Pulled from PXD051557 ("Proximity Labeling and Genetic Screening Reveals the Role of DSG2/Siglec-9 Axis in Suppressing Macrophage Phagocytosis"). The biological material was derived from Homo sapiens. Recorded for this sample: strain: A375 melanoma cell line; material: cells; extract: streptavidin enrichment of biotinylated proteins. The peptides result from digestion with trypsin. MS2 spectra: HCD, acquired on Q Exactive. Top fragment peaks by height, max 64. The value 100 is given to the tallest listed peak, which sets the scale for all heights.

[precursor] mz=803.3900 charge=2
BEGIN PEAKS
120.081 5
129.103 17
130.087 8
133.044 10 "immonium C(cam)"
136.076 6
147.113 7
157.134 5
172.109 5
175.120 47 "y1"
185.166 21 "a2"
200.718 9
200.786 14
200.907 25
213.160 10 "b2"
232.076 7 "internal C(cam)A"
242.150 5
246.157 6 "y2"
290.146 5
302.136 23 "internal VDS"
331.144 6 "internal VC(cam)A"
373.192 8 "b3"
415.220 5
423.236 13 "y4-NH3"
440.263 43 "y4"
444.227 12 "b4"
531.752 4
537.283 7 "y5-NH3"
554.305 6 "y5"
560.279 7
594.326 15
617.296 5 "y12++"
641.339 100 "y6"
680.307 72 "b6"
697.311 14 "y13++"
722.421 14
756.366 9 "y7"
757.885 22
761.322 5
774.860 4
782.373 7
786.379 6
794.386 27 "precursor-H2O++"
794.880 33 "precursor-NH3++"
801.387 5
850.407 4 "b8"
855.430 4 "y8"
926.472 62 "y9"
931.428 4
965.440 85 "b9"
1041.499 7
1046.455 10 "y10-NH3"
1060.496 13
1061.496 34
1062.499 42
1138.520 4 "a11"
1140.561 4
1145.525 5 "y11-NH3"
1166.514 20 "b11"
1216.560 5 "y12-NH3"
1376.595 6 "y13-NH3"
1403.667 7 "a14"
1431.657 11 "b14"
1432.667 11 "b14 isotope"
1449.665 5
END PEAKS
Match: LVC(cam)AVDAVDSNPPAR with a sodium ion in place of a proton (+21.982 Da); the site is not settled
P(correct): 0.90
Protein's organism: Homo sapiens
Precursor neutral mass: 1604.765 Da